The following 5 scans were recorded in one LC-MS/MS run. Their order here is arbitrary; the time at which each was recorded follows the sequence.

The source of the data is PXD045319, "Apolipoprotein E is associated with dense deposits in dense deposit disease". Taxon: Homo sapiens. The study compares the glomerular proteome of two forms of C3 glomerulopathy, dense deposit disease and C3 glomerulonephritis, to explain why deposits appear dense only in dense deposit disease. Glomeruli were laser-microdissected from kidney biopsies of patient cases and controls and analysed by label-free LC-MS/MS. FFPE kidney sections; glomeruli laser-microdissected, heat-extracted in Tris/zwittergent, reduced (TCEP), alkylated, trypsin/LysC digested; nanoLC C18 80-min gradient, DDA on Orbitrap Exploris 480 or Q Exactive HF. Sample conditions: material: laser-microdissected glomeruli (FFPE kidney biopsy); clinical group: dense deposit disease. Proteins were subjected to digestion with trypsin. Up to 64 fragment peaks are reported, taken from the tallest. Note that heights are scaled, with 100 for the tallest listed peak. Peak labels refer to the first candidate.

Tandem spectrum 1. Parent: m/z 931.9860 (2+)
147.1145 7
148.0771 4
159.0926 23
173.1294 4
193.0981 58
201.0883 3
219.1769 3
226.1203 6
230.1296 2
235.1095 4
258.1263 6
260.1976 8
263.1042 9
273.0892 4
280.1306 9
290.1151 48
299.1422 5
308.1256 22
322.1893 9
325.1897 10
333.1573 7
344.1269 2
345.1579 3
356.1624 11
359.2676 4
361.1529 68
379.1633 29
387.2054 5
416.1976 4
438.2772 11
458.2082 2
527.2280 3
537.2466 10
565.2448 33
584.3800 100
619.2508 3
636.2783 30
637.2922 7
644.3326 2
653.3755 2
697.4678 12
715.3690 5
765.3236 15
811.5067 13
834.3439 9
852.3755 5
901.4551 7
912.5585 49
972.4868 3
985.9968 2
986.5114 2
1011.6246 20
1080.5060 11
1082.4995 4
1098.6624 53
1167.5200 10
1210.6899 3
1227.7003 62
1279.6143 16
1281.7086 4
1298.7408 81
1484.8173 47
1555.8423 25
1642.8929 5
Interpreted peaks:
y1	147.1145
y2	260.1976
y3	359.2676
y5	584.3800
y6	697.4678
y7	811.5067
y8	912.5585
y9	1011.6246
y10	1098.6624
y11	1227.7003
y12	1298.7408
y13	1484.8173
y14	1555.8423
y15	1642.8929
b2	308.1256
b3	379.1633
b4	565.2448
b5	636.2783
b6	765.3236
b11	1279.6143
y12-NH3	1281.7086
b2-H2O	290.1151
b3-H2O	361.1529
b7-H2O	834.3439
a1	193.0981
a2	280.1306
a4	537.2466
AE internal	201.0883
PQ internal	226.1203
AW-CO internal	230.1296
AW internal	258.1263
NLP internal	325.1897
SAW internal	345.1579
SAWA internal	416.1976
AWAE internal	458.2082
immonium W	159.0926
Peptide: (+57.02)-YSAWAESVTNLPQVIK [0.85]
tR = 64.5 min

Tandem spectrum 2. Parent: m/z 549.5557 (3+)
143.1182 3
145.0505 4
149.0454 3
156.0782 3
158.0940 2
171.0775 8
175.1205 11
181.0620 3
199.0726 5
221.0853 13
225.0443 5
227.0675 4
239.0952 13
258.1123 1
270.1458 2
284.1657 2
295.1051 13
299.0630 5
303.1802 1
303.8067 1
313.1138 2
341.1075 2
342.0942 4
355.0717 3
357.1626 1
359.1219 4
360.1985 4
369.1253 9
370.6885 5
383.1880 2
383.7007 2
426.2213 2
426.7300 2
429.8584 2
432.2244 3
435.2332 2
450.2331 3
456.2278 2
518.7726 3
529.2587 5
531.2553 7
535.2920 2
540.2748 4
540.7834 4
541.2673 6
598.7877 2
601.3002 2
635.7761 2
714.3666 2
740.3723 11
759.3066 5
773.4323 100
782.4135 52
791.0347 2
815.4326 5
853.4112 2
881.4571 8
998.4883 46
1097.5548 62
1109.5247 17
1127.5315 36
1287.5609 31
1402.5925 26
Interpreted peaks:
y1	175.1205
y4	529.2587
y6	782.4135
y7^2+	456.2278
y8	998.4883
y9	1127.5315
y10	1287.5609
y10^3+	429.8584
y11	1402.5925
y12^2+	759.3066
y1-NH3	158.0940
y9-H2O	1109.5247
y10-NH3^2+	635.7761
b2-H2O	227.0675
b3-H2O	342.0942
Peptide: EDDC(+57.02)ESEPRPPC(+57.02)R [0.99]
tR = 19.7 min

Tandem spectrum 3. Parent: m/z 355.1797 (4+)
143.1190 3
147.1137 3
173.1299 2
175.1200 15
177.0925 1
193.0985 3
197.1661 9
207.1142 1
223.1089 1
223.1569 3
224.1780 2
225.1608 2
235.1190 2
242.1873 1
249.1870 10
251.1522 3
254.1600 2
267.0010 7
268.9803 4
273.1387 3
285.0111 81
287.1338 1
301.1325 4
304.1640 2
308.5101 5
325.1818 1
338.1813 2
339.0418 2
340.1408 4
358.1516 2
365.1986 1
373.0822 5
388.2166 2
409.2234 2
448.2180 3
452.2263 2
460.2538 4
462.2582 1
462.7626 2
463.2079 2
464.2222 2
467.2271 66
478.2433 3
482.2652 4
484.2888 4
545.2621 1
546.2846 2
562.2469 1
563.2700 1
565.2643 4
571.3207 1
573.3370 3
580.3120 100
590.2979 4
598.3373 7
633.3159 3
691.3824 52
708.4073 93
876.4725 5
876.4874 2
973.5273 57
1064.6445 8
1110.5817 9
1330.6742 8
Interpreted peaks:
y1	175.1200
y3	409.2234
y4	546.2846
y5	633.3159
y6^2+	388.2166
y7	876.4725
y8	973.5273
y8^3+	325.1818
y9	1110.5817
y11	1330.6742
Peptide: SGYHPTK(+14.02)SHSFR [0.90]
tR = 16.6 min

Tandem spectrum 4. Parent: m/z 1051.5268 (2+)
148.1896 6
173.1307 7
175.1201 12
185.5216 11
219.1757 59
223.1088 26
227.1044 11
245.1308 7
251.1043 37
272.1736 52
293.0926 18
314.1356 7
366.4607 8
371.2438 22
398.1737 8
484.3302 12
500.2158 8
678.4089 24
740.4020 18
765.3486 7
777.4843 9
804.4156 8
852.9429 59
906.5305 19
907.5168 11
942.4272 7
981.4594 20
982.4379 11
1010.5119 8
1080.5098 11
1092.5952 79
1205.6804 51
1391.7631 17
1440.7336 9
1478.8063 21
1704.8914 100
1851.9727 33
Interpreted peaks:
y1	175.1201
y2	272.1736
y3	371.2438
y4	484.3302
y5	678.4089
y6	777.4843
y7	906.5305
y8	1092.5952
y9	1205.6804
y10	1391.7631
y11	1478.8063
y12^2+	804.4156
y13	1704.8914
y13^2+	852.9429
y14	1851.9727
b2	251.1043
b3	398.1737
a2	223.1088
PE internal	227.1044
FP internal	245.1308
PES internal	314.1356
PESW internal	500.2158
Peptide: SYFPESWLWEVH(+57.02)LVPR [0.90]
tR = 76.9 min

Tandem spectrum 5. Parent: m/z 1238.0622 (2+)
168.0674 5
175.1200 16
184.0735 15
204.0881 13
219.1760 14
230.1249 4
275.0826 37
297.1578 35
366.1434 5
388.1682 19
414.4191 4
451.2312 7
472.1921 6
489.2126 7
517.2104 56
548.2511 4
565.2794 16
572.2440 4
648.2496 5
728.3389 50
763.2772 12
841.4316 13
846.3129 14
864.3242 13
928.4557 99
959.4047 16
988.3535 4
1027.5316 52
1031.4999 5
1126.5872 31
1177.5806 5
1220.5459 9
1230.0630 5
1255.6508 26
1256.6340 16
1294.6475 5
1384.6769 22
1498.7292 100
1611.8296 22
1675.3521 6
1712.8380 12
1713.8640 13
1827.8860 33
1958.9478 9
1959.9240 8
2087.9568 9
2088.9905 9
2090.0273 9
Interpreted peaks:
y1	175.1200
y3	451.2312
y4	565.2794
y5	728.3389
y6	841.4316
y7	928.4557
y8	1027.5316
y9	1126.5872
y10	1255.6508
y11	1384.6769
y12	1498.7292
y13	1611.8296
y14	1712.8380
y15	1827.8860
y16	1958.9478
y17	2087.9568
b2	275.0826
b3	388.1682
b4	517.2104
b5	648.2496
b6	763.2772
b7	864.3242
y4-NH3	548.2511
b7-H2O	846.3129
b8-H2O	959.4047
a4	489.2126
Peptide: (+57.02)-GC(+57.02)IEMDTLNEEVVSLYNFER [0.90]
tR = 74.9 min